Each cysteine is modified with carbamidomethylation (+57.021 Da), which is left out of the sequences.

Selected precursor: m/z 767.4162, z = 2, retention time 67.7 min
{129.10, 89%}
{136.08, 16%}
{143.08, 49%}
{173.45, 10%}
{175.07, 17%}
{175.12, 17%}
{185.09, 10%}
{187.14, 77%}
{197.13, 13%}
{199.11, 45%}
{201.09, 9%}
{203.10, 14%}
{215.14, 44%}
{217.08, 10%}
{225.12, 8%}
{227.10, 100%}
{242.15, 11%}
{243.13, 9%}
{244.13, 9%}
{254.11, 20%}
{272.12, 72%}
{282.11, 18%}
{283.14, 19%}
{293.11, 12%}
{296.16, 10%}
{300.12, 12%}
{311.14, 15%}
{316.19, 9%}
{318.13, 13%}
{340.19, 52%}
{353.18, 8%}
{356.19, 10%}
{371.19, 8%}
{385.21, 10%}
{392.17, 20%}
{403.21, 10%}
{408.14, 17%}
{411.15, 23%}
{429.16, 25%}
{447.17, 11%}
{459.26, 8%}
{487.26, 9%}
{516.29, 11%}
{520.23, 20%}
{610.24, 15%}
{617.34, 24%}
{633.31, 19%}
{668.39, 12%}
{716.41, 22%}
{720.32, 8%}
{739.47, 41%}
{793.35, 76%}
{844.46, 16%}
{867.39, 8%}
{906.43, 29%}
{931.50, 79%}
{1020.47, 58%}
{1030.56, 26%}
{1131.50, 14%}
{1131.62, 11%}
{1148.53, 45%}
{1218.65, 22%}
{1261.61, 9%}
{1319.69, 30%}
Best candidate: TITSTVSQVTLNNR (high)
Modifications: none
Share of listed intensity explained: 26%
Bonds covered: 10 of 13
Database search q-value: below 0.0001
From protein: Autotransporter beta-domain protein (HMPREF0397_0488, D5RBA3)
Location: 1341-1354
Precursor neutral mass: 1532.818 Da
Ions assigned: y1 at 175.12; a2 at 187.14; b2-18 at 197.13; b2 at 215.14; b3 at 316.19; b4-18 at 385.21; y3 at 403.21; y4 at 516.29; y5 at 617.34; y6 at 716.41; y7 at 844.46; y8 at 931.50; y9 at 1030.56; y11 at 1218.65; y12 at 1319.69
Likely also present: AAEIQNICLQCGR, 2+, precursor 766.87. Ions: b2 at 143.08; b3 at 272.12; y3 at 392.17; y4 at 520.23; y5 at 633.31; y6 at 793.35; y7 at 906.43; y8 at 1020.47; y9 at 1148.53; y10 at 1261.61

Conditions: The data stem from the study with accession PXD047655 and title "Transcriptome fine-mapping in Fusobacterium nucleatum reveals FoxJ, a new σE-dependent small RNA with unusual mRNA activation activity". The sample under study is from Fusobacterium nucleatum subsp. nucleatum ATCC 23726. Recorded for this sample: strain: ATCC 23726; material: cells; genome: NZ_CP028109.1. Cleavage enzyme: trypsin. The peptide ions were fragmented by HCD; the mass spectrometer was Orbitrap Fusion.